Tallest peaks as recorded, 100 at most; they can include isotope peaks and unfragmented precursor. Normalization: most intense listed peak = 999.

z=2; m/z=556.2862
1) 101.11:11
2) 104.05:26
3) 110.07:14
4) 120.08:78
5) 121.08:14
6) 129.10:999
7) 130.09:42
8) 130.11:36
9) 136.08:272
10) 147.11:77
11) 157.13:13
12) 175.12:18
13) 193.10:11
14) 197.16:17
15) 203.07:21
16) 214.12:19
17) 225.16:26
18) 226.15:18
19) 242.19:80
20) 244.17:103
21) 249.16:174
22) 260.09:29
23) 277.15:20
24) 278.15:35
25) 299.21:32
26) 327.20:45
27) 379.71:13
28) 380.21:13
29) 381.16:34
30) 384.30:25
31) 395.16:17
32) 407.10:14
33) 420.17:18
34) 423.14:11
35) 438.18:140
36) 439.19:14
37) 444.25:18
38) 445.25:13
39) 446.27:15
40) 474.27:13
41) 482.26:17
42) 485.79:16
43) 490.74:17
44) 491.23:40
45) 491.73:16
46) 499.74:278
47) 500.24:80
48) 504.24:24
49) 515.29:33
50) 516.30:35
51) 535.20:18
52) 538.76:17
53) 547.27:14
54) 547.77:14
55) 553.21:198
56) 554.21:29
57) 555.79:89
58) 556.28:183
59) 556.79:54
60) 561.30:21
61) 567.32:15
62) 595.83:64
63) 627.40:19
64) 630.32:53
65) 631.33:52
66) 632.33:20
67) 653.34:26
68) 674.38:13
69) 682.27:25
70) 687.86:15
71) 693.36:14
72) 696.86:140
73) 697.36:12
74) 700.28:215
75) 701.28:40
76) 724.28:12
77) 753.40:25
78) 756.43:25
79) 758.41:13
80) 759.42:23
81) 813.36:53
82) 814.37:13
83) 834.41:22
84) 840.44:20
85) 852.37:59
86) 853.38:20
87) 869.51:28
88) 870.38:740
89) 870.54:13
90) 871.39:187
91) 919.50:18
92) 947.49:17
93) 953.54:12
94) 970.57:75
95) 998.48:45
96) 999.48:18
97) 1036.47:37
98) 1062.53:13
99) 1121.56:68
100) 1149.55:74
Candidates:
1) LKGLFN[Deamidated]GCMK, probability 99%
Modified residues: deamidation on N6
Calculated monoisotopic mass: 1110.5566 Da
Error: +1.1 ppm
Share of listed intensity explained: 63%
Backbone bonds with an ion: 9 of 9
Source protein: Phosphoenolpyruvate carboxykinase [GTP] (pckG, B2URF0)
Taxon: Akkermansia muciniphila
Measured neutral mass: 1110.558 Da
Labelled peaks:
y1 147.11
y2 278.15
y3 381.16
y4 438.18
y5 553.21
y6 700.28
y7 813.36
y8 870.38
y9 998.48
y9 2+ 499.74
b2 242.19
b3 299.21
y1-H2O 129.10
y1-NH3 130.09
y4-H2O 420.17
y9-NH3 2+ 491.23
b2-NH3 225.16
parent 2+ 556.28
internal-N[Deamidated]GCM 407.10
internal-KGLF 446.27
imm(K) 101.11
imm(M) 104.05
imm(F) 120.08
imm(F) M+1 121.08
y1-H2O M+1 130.11
y4 M+1 439.19
y9-NH3 2+ M+1 491.73
y9 2+ M+1 500.24
y5 M+1 554.21
parent 2+ M+1 556.79
y6 M+1 701.28
y7 M+1 814.37
y8 M+1 871.39
y9 M+1 999.48

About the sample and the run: organism=Akkermansia muciniphila ATCC BAA-835. Sample details: strain: MucT (ATCC BAA-835); material: cells; medium: basal medium; treatment: vehicle control; time: 21 h. Digested with trypsin. Tandem mass spectra were obtained on Orbitrap Exploris 480 by means of HCD fragmentation.